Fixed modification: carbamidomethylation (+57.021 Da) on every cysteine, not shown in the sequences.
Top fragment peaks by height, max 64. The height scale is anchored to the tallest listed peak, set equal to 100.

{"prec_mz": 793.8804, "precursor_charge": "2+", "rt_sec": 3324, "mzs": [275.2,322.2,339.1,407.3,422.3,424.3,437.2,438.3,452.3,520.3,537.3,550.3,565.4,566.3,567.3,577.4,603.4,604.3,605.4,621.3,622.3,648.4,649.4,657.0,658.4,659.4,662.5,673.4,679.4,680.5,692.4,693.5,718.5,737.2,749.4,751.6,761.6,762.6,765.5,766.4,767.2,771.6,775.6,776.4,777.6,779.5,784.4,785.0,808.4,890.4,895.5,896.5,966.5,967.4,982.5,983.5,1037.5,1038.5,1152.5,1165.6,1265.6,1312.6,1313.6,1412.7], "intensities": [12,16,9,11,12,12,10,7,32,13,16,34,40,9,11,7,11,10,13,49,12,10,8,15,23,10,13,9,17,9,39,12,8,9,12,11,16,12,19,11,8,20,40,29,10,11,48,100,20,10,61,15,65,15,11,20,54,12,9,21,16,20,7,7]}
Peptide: (+26)-TFFQAASEEDIFR
Conf.: 0.80
Ion assignments:
| m/z | ion |
|---|---|
| 275.2 | b2 |
| 322.2 | y2 |
| 422.3 | b3 |
| 550.3 | y4 or b4 |
| 603.4 | b5-18 |
| 621.3 | b5 |
| 622.3 | b5 13C |
| 657.0 | y11(2+) |
| 679.4 | y5 |
| 680.5 | y5 13C |
| 692.4 | b6 |
| 693.5 | b6 13C |
| 779.5 | b7 |
| 785.0 | p-18(2+) |
| 808.4 | y6 |
| 890.4 | b8-18 |
| 895.5 | y7 |
| 896.5 | y7 13C |
| 966.5 | y8 |
| 967.4 | y8 13C |
| 1037.5 | y9 |
| 1038.5 | y9 13C |
| 1152.5 | b10 |
| 1165.6 | y10 |
| 1265.6 | b11 |
| 1312.6 | y11 |
| 1313.6 | y11 13C |
| 1412.7 | b12 |

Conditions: Instrument = Orbitrap Fusion ETD; fragmentation = CID. The fragment scans are low resolution (about ±0.5 m/z). Origin: chemical peptide synthesis.